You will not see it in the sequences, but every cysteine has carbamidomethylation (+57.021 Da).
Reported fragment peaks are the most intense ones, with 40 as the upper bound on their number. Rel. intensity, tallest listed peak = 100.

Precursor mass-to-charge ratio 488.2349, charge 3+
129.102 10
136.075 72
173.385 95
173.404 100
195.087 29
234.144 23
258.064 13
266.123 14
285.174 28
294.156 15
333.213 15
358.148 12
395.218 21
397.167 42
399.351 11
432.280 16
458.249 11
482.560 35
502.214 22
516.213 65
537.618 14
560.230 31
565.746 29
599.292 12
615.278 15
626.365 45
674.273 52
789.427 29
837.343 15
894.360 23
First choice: HGAMYNYGHVVSK
Conf.: 99%
Theoretical neutral mass: 1461.6823 Da
Precursor error: +0.4 ppm
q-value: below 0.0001
Protein: cytochrome-c oxidase (ctaC2, A0A0D8FR91)
Precursor neutral mass: 1461.683 Da
Specificity: one end was not made by the enzyme
Ion assignments:
129.102 10 y(1)-H2O
136.075 72 immonium Y
173.385 95 unknown
173.404 100 unknown
195.087 29 b(2)
234.144 23 y(2)
258.064 13 unknown
266.123 14 b(3)
285.174 28 y(5)++
294.156 15 internal GHV
333.213 15 y(3)
358.148 12 unknown
395.218 21 y(7)++
397.167 42 b(4)
399.351 11 unknown
432.280 16 y(4)
458.249 11 unknown
482.560 35 parent-NH3+++
502.214 22 unknown
516.213 65 b(9)++
537.618 14 unknown
560.230 31 b(5)
565.746 29 b(10)++
599.292 12 y(10)++
615.278 15 b(11)++
626.365 45 y(6)
674.273 52 b(6)
789.427 29 y(7)
837.343 15 b(7)
894.360 23 b(8)

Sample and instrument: This one is from Ferrimicrobium acidiphilum DSM 19497. The sample: run type: fraction series; strain: DSM 19497; material: cells; fraction: basic reverse phase fraction 08. The enzyme used for digestion was trypsin. Instrument used: Orbitrap Fusion. Fragmentation used: HCD.